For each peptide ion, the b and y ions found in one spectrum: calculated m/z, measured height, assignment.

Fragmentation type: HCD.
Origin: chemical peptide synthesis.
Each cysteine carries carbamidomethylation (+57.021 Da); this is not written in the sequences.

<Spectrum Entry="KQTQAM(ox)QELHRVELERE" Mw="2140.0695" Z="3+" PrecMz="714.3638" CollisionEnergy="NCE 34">
<mzs>148.060 257.161 304.162 358.208 465.754 534.283 546.288 590.825 655.347 675.331 719.376 774.399 792.894 828.412 892.441 942.965 1006.995</mzs>
<intensities>42 65 45 28 26 26 48 74 28 20 41 38 21 44 26 100 47</intensities>
<ion>"y1" "b2" "y2" "b3" "y7(2+)" "y8(2+)" "y4" "y9(2+)" "y10(2+)" "y5" "y11(2+)" "y6" "y12(2+)" "y13(2+)" "y14(2+)" "y15(2+)" "y16(2+)"</ion>
</Spectrum>

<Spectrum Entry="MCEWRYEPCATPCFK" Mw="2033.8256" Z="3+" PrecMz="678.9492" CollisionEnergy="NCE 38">
<mzs>147.113 276.136 292.078 294.181 362.178 382.154 421.121 454.212 463.686 490.720 528.207 551.265 652.312 714.824 723.349 763.301 807.863 872.385 883.380 926.365 952.400 980.433 1055.407</mzs>
<intensities>17 2 16 36 2 2 7 23 1 4 1 100 15 1 11 12 4 4 11 6 2 14 15</intensities>
<ion>"y1" "y4(2+)" "b2" "y2" "y6(2+)" "b5(2+)" "b3" "y3" "b6(2+)" "y8(2+)" "b7(2+)" "y4" "y5" "y11(2+)" "y6" "b5" "y12(2+)" "y13(2+)" "y7" "b6" "y14(2+)" "y8" "b7"</ion>
</Spectrum>

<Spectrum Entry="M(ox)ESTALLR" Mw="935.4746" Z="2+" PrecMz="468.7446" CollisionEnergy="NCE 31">
<mzs>175.119 236.666 277.085 287.190 288.203 330.706 364.117 401.287 465.165 472.324 536.202 573.372 660.404 789.446</mzs>
<intensities>21 1 22 1 22 1 5 28 1 34 1 43 100 24</intensities>
<ion>"y1" "y4(2+)" "b2" "y5(2+)" "y2" "y6(2+)" "b3" "y3" "b4" "y4" "b5" "y5" "y6" "y7"</ion>
</Spectrum>

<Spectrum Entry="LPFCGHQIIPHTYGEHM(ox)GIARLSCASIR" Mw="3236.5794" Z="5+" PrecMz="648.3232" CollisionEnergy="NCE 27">
<mzs>175.119 211.144 420.695 450.904 477.237 496.591 533.779 575.265 584.284 602.335 606.303 629.970 646.649 675.853 692.335 693.335 712.324 724.686 744.382 762.381 782.890 806.419 837.414 840.382 918.946 953.466 969.470 1066.550</mzs>
<intensities>15 26 71 4 59 9 22 4 8 34 21 9 11 17 27 8 12 100 11 20 29 11 14 14 10 17 14 11</intensities>
<ion>"y1" "b2" "b7(2+)" "y12(3+)" "b8(2+)" "y13(3+)" "b9(2+)" "b5" "b15(3+)" "y11(2+)" "y5" "b16(3+)" "y17(3+)" "y12(2+)" "y18(3+)" "y6" "b6" "y19(3+)" "y13(2+)" "y20(3+)" "b13(2+)" "y7" "y15(2+)" "b7" "y16(2+)" "b8" "y17(2+)" "b9"</ion>
</Spectrum>

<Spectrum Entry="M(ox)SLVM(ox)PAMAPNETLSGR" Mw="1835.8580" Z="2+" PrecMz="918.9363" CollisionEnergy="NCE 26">
<mzs>232.140 235.075 319.172 348.159 447.227 533.304 594.263 622.309 695.826 873.442 893.393 944.480 964.430 1075.520 1146.557 1243.610 1390.645 1489.714</mzs>
<intensities>4 14 6 22 25 4 17 12 15 33 5 28 8 12 5 100 34 9</intensities>
<ion>"y2" "b2" "y3" "b3" "b4" "y5" "b5" "y12(2+)" "y13(2+)" "y8" "b8" "y9" "b9" "y10" "y11" "y12" "y13" "y14"</ion>
</Spectrum>

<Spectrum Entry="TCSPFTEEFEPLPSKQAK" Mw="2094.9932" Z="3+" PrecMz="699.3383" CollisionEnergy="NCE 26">
<mzs>147.113 218.150 262.086 329.698 346.208 349.118 434.766 474.303 499.287 561.336 572.822 593.239 637.343 658.388 694.286 701.864 752.388 771.472 823.329 825.922 868.525 874.449 917.965 952.372 997.568 997.980 1099.440 1144.636 1228.483 1273.679 1402.721 1503.769</mzs>
<intensities>4 1 28 3 1 10 10 1 1 1 2 1 2 22 1 3 10 1 2 6 25 70 100 5 5 4 1 4 2 2 2 1</intensities>
<ion>"y1" "y2" "b2" "y6(2+)" "y3" "b3" "y8(2+)" "y4" "y9(2+)" "y5" "y10(2+)" "b5" "y11(2+)" "y6" "b6" "y12(2+)" "y13(2+)" "y7" "b7" "y14(2+)" "y8" "y15(2+)" "y16(2+)" "b8" "y9" "y17(2+)" "b9" "y10" "b10" "y11" "y12" "y13"</ion>
</Spectrum>